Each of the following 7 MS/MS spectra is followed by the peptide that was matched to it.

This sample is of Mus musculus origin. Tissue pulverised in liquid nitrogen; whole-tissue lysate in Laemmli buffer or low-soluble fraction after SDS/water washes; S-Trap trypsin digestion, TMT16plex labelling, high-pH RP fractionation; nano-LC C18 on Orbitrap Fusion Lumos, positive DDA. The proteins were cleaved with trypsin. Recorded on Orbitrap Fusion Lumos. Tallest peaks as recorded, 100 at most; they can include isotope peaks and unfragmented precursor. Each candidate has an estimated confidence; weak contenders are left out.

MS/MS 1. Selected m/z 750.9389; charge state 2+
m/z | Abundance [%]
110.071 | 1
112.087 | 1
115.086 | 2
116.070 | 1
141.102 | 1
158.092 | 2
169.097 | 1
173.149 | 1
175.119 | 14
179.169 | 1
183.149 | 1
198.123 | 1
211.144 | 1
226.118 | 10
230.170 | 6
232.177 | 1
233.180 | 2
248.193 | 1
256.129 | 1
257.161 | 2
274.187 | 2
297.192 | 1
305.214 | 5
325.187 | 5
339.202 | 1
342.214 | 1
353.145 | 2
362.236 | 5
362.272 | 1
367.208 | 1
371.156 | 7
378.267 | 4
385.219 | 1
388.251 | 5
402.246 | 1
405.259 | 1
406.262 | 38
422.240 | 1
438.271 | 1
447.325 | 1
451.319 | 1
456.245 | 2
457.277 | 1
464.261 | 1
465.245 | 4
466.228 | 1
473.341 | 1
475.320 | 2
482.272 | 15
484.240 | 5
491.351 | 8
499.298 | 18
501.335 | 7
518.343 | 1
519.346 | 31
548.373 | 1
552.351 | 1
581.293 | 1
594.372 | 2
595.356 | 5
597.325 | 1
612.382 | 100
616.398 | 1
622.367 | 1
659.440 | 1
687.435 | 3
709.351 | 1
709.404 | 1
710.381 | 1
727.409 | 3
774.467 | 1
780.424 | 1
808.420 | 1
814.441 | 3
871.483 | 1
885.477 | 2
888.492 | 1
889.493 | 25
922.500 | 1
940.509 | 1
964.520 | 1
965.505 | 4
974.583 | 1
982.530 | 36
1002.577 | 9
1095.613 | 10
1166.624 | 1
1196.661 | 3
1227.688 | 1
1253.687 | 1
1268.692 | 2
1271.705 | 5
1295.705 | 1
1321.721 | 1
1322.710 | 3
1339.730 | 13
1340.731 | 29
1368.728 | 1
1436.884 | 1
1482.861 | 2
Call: (+304.21)-TIPASDLPQVR
Reliability: high, 99%
Peak assignments:
| m/z | ion |
|---|---|
| 612.382 | y5 |
| 406.262 | b1 |
| 982.530 | y9 |
| 519.346 | b2 |
| 889.493 | b6 |
| 499.298 | y4 |
| 482.272 | y4-NH3 |
| 175.119 | y1 |
| 1095.613 | y10 |
| 226.118 | int PQ |
| 1002.577 | b7 |
| 491.351 | a2 |
| 371.156 | int PASD |
| 501.335 | b2-H2O |
| 595.356 | y5-NH3 |
| 305.214 | whole tag |
| 484.240 | int PASDL |
| 325.187 | int PQV |
| 378.267 | a1 |
| 965.505 | y9-NH3 |
| 687.435 | b4 |
| 814.441 | y7 |
| 727.409 | y6 |
| 274.187 | y2 |
| 885.477 | y8 |
| 257.161 | y2-NH3 |
| 158.092 | y1-NH3 |
| 198.123 | int PQ-CO |
| 774.467 | b5 |
| 871.483 | b6-H2O |
| 710.381 | y6-NH3 |
| 339.202 | int LPQ |
| 616.398 | b3 |
| 974.583 | a7 |
| 438.271 | int LPQV |
| 385.219 | y3-NH3 |
| 1227.688 | b9 |
| 256.129 | int PAS |
| 659.440 | a4 |
| 169.097 | int PA |
| 964.520 | y9-H2O |
| 402.246 | y3 |
| 211.144 | int IP |
| 183.149 | int IP-CO |
| 141.102 | int PA-CO |
| 581.293 | int PASDLP |
| 709.404 | y6-H2O |
| 112.087 | imm(R-NH3) |

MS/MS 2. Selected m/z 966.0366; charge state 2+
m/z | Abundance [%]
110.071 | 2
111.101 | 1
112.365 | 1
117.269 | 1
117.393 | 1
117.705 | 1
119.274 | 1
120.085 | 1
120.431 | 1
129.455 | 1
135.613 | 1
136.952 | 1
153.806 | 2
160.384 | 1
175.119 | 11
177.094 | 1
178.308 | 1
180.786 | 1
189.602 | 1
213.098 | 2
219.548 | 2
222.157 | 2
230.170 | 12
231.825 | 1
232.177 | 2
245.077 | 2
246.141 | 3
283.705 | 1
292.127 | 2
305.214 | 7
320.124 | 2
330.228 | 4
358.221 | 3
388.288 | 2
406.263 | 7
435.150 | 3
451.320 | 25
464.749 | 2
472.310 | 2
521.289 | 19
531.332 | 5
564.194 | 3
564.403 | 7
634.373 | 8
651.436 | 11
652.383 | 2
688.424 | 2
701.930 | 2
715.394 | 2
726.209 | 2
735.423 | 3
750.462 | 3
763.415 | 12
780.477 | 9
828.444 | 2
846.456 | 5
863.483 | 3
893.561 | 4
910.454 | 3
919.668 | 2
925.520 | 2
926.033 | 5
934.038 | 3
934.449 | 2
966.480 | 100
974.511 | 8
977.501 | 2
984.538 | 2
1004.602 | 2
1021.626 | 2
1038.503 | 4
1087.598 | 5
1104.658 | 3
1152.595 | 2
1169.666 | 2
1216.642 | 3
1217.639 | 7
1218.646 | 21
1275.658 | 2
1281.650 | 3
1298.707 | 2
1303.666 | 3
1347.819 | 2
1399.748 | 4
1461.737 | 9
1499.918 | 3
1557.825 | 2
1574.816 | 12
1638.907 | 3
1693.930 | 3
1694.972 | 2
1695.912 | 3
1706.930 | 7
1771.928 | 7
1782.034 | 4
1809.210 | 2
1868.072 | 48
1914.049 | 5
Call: (+304.21)-TDLEM(+15.99)QIESLK(+304.21)
Reliability: high, 99%
Peak assignments:
| m/z | ion |
|---|---|
| 451.320 | y1 |
| 521.289 | b2 |
| 763.415 | b4 |
| 651.436 | y3 |
| 780.477 | y4 |
| 634.373 | b3 |
| 974.511 | b6-CH4SO |
| 406.263 | b1 |
| 564.403 | y2 |
| 305.214 | whole tag |
| 1087.598 | b7-CH4SO |
| 846.456 | b5-CH4SO |
| 893.561 | y5 |
| 1038.503 | b6 |
| 1104.658 | y7-CH4SO |
| 910.454 | b5 |
| 1216.642 | b8-CH4SO |
| 1303.666 | b9-CH4SO |
| 934.038 | precursor-CH4SO++ |
| 735.423 | a4 |
| 1004.602 | y6-NH3 |
| 1021.626 | y6 |

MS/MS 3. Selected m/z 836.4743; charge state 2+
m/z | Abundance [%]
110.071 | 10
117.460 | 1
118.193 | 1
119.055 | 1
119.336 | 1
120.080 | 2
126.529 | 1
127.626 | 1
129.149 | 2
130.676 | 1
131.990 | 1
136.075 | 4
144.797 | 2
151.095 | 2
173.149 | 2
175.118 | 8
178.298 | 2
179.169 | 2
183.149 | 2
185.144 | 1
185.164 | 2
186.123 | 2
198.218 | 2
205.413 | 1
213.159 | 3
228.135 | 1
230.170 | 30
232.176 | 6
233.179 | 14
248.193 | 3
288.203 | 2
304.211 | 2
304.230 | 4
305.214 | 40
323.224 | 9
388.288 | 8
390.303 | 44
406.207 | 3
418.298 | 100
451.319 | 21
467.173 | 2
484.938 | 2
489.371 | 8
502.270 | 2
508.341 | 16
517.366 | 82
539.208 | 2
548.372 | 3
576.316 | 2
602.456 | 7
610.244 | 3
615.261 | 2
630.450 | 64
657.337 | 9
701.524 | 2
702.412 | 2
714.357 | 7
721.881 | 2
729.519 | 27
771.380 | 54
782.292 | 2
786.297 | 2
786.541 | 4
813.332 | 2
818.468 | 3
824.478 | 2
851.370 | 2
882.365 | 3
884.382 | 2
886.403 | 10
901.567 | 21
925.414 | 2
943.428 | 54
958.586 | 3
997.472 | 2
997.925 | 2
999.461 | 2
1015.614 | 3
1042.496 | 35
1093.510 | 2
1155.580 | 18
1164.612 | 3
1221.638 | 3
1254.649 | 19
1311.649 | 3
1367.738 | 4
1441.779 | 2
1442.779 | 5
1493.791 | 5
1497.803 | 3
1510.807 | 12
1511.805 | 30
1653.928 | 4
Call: [+304.2071]-IVIVGDGGC[+45.9877]GK[+304.2071]
Reliability: fairly high, 90%
Peak assignments:
| m/z | ion |
|---|---|
| 418.298 | b1 |
| 517.366 | b2 |
| 630.450 | b3 |
| 771.380 | y5 |
| 943.428 | y7 |
| 390.303 | a1 |
| 305.214 | whole tag |
| 1042.496 | y8 |
| 729.519 | b4 |
| 451.319 | y1 |
| 901.567 | b6 |
| 1254.649 | y10 |
| 1155.580 | y9 |
| 508.341 | y2 |
| 886.403 | y6 |
| 657.337 | y3 |
| 489.371 | a2 |
| 714.357 | y4 |
| 602.456 | a3 |
| 786.541 | b5 |
| 1015.614 | b8 |
| 213.159 | int VI |
| 1164.612 | b9 |
| 958.586 | b7 |
| 1221.638 | b10 |
| 925.414 | y7-H2O |
| 701.524 | a4 |
| 185.164 | int VI-CO |

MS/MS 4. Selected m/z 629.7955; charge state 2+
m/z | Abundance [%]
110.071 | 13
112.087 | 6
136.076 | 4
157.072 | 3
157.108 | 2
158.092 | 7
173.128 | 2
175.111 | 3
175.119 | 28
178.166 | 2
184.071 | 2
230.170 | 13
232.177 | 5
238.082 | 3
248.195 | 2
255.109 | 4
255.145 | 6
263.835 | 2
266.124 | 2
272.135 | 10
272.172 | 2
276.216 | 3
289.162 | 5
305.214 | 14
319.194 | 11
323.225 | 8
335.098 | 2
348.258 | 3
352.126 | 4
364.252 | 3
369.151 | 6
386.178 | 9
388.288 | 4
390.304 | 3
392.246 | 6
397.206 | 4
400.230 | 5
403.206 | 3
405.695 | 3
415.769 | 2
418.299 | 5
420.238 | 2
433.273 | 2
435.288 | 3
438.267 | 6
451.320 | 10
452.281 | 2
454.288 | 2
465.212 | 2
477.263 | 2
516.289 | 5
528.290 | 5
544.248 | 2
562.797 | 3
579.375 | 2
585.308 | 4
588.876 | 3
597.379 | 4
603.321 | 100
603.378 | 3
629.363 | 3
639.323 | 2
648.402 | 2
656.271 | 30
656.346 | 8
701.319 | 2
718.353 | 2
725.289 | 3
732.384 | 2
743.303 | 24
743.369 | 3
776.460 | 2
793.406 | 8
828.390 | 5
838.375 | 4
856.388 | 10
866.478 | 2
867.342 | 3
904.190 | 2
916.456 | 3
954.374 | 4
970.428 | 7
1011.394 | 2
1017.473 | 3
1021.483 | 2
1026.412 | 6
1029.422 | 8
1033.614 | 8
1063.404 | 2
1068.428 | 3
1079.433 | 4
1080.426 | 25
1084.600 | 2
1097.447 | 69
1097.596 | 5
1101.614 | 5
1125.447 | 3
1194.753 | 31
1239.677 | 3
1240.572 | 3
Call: [+304.2071]-SC[+45.9877]DSLNNR
Reliability: fairly high, 90%
Peak assignments:
| m/z | ion |
|---|---|
| 603.321 | y5 |
| 656.271 | b3 |
| 175.119 | y1 |
| 743.303 | b4 |
| 305.214 | whole tag |
| 856.388 | b5 |
| 272.135 | y2-NH3 |
| 386.178 | y3-NH3 |
| 970.428 | b6 |
| 158.092 | y1-NH3 |
| 112.087 | imm(R-NH3) |
| 392.246 | b1 |
| 289.162 | y2 |
| 516.289 | y4 |
| 828.390 | a5 |
| 838.375 | b5-H2O |
| 585.308 | y5-H2O |
| 725.289 | b4-H2O |
| 403.206 | y3 |
| 867.342 | y7 |
| 364.252 | a1 |
| 701.319 | y6-NH3 |
| 157.108 | y1-H2O |
| 718.353 | y6 |

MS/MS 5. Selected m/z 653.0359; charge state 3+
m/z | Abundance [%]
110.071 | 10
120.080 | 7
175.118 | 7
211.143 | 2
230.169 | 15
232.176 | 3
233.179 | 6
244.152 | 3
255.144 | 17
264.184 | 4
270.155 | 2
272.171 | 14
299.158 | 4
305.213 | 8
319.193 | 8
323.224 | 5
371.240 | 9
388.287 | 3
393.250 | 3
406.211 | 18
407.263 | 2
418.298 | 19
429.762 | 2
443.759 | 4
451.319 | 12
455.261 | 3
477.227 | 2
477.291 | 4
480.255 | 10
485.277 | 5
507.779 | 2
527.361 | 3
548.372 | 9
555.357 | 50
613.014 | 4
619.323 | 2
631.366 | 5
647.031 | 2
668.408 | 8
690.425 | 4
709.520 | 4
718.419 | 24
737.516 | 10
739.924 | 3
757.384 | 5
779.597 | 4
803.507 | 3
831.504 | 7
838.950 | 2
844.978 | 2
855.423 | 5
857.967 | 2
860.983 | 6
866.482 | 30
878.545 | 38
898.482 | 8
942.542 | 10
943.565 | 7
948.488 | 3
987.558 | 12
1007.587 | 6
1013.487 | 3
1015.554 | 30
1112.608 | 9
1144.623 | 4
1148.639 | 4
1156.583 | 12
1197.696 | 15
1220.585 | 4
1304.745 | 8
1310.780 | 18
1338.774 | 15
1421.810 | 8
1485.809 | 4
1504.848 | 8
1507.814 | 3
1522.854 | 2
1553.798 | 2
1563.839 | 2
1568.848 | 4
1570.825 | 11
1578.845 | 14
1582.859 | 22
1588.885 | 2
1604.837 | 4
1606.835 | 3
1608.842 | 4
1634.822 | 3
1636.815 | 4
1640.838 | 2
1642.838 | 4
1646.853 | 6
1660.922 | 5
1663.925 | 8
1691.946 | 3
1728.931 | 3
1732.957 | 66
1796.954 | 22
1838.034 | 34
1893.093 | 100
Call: [+304.2071]-K[+304.2071]C[+45.9877]EPIIM[+15.9949]TVPR
Reliability: fairly high, 90%
Peak assignments:
| m/z | ion |
|---|---|
| 878.545 | y8-CH4SO |
| 1015.554 | b3 |
| 1310.780 | a6 |
| 255.144 | y2-NH3 |
| 1338.774 | b6 |
| 272.171 | y2 |
| 1156.583 | y10-CH4SO |
| 987.558 | a3 |
| 737.516 | b1 |
| 942.542 | y8 |
| 371.240 | y3 |
| 1112.608 | b4 |
| 305.213 | whole tag |
| 668.408 | y6-CH4SO |
| 1421.810 | b7-CH4SO |
| 175.118 | y1 |
| 1007.587 | y9-CH4SO |
| 709.520 | a1 |
| 443.759 | b2++ |
| 1220.585 | y10 |
| 1568.848 | b8-H2O |
| 1485.809 | b7 |
| 455.261 | y4-NH3 |
| 647.031 | precursor-H2O+++ |
| 1522.854 | b8-CH4SO |
| 619.323 | y5 |

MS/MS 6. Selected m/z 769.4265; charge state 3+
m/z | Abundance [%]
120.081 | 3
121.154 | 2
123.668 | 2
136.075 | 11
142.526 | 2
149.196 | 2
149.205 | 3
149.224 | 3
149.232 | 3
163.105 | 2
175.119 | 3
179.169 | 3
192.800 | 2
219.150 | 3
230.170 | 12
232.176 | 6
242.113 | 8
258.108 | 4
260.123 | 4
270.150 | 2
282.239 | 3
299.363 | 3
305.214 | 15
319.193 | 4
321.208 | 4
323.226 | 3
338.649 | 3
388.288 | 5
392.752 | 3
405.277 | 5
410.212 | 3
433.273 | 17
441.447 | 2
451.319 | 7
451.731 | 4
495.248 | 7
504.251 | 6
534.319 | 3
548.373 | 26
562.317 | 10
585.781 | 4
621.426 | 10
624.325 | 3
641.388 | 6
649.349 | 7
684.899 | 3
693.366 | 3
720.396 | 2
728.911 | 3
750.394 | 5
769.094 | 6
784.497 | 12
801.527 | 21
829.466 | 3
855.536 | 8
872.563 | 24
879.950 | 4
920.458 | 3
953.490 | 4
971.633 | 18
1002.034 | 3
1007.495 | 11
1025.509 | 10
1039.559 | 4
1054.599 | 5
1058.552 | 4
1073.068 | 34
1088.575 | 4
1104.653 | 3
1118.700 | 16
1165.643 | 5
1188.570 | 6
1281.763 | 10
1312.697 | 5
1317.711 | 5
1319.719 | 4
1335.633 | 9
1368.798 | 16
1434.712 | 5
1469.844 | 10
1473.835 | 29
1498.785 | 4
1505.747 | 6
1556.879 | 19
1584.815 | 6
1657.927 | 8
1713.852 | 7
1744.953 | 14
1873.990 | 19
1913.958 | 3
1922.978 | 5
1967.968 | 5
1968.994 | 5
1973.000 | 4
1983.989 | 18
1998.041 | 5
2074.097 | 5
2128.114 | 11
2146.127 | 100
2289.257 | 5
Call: (+304.21)-QESTSTSYFVAPRPK(+304.21)
Reliability: high, 99%
Peak assignments:
| m/z | ion |
|---|---|
| 548.373 | y2 |
| 872.563 | y5 |
| 801.527 | y4 |
| 1556.879 | y11 |
| 1873.990 | y14 |
| 971.633 | y6 |
| 433.273 | b1 |
| 1118.700 | y7 |
| 1368.798 | y9 |
| 305.214 | whole tag |
| 1744.953 | y13 |
| 784.497 | y4-NH3 |
| 136.075 | imm(Y) |
| 1007.495 | b7-H2O |
| 1469.844 | y10 |
| 1281.763 | y8 |
| 562.317 | b2 |
| 1025.509 | b7 |
| 1335.633 | b9 |
| 1657.927 | y12 |
| 855.536 | y5-NH3 |
| 451.319 | y1 |
| 649.349 | b3 |
| 641.388 | y8++ |
| 1188.570 | b8 |
| 1505.747 | b11 |
| 1434.712 | b10 |
| 405.277 | a1 |
| 750.394 | b4 |
| 879.950 | b13++ |
| 684.899 | y9++ |
| 392.752 | y4-NH3++ |
| 829.466 | y12++ |
| 920.458 | b6-H2O |
| 534.319 | a2 |
| 120.081 | imm(F) |

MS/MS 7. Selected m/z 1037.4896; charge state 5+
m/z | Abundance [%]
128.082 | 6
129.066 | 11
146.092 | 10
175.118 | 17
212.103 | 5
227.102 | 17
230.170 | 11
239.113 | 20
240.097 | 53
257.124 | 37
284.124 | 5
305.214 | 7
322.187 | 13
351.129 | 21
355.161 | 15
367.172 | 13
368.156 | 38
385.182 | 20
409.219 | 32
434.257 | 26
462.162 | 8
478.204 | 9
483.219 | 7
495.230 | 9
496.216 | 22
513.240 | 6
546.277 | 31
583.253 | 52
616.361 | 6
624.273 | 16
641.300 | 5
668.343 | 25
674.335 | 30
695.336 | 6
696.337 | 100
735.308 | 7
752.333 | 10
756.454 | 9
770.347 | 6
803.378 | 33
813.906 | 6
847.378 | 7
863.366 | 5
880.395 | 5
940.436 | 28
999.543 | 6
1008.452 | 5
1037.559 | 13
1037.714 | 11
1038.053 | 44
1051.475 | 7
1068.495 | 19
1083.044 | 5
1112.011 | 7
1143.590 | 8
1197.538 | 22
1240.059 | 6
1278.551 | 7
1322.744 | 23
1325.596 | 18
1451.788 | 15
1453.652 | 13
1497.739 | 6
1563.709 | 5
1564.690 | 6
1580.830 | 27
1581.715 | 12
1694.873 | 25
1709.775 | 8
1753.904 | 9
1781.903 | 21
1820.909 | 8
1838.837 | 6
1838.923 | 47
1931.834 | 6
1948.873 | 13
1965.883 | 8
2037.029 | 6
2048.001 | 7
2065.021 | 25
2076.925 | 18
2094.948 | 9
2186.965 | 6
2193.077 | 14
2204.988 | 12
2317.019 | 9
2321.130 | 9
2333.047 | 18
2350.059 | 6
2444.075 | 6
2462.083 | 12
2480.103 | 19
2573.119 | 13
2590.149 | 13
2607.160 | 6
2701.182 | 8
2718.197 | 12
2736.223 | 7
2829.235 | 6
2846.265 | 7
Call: [+304.2071]-EC[+45.9877]LPPK[+304.2071]EENSGPEQQQQQEQQQQQQQQQEQHEQHSFR
Reliability: fairly high, 90%
Peak assignments:
| m/z | ion |
|---|---|
| 696.337 | b3 |
| 583.253 | b2 |
| 1838.923 | b11 |
| 257.124 | int QQ |
| 803.378 | y6 |
| 409.219 | y3 |
| 546.277 | y4 |
| 674.335 | y5 |
| 940.436 | y7 |
| 1580.830 | b8 |
| 434.257 | b1 |
| 1694.873 | b9 |
| 2065.021 | b13 |
| 668.343 | a3 |
| 1322.744 | b6 |
| 1197.538 | y9 |
| 1781.903 | b10 |
| 385.182 | int QQQ |
| 1068.495 | y8 |
| 1325.596 | y10 |
| 2076.925 | y16-NH3 |
| 2333.047 | y18-NH3 |
| 175.118 | y1 |
| 227.102 | int PE |
| 1451.788 | b7 |
| 355.161 | int PEQ |
| 2193.077 | b14 |
| 2590.149 | y20-NH3 |
| 322.187 | y2 |
| 1453.652 | y11 |
| 1948.873 | y15-NH3 |
| 2718.197 | y21-NH3 |
| 2462.083 | y19-NH3 |
| 1581.715 | y12 |
| 2204.988 | y17-NH3 |
| 2321.130 | b15 |
| 756.454 | int PPK[+304.2071]E |
| 1753.904 | a10 |
| 1820.909 | b11-H2O |
| 1965.883 | y15 |
| 1709.775 | y13 |
| 2048.001 | b13-NH3 |
| 2846.265 | y22-NH3 |
| 305.214 | whole tag |
| 483.219 | int PEQQ |
| 1051.475 | y8-NH3 |
| 999.543 | int PPK[+304.2071]EEN |
| 1564.690 | y12-NH3 |
| 2350.059 | y18 |
| 2607.160 | y20 |
| 513.240 | int QQQQ |
| 2037.029 | a13 |
| 1240.059 | y19++ |
| 284.124 | int GPE |
| 1563.709 | y12-H2O |